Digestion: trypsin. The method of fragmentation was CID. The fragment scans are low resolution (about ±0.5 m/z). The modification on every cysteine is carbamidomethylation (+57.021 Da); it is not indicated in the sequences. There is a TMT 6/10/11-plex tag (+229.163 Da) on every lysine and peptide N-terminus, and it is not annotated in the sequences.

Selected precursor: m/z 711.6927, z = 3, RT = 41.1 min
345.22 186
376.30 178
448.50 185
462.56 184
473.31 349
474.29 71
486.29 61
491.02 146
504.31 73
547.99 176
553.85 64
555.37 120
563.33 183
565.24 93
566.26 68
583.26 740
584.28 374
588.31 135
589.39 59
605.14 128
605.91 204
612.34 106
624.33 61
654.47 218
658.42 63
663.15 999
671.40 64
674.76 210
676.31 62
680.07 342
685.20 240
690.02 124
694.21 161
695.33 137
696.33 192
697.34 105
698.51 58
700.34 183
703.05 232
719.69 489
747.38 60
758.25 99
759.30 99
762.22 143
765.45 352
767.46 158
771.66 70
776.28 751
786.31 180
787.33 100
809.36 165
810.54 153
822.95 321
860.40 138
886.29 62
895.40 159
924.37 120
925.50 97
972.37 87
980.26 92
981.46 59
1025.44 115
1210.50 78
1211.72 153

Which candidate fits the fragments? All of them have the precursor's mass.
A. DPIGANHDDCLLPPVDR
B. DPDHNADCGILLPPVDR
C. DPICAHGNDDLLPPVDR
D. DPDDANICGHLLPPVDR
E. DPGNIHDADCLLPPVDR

Select C (DPICAHGNDDLLPPVDR).

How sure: 99%
Peak identities: 663.15 (b10++), 776.28 (b12++), 583.26 (y5), 719.69 (b11++), 584.28 (y5 13C), 674.76 (y12++), 605.91 (y11++), 696.33 (y6), 345.22 (b1), 462.56 (y8++ or b6++), 786.31 (b5), 547.99 (b8++), 809.36 (y7), 895.40 (a6 or y16++), 605.14 (b9++), 555.37 (b3), 924.37 (y8), 787.33 (b5 13C), 565.24 (y5-H2O), 1210.50 (y11), 486.29 (y4)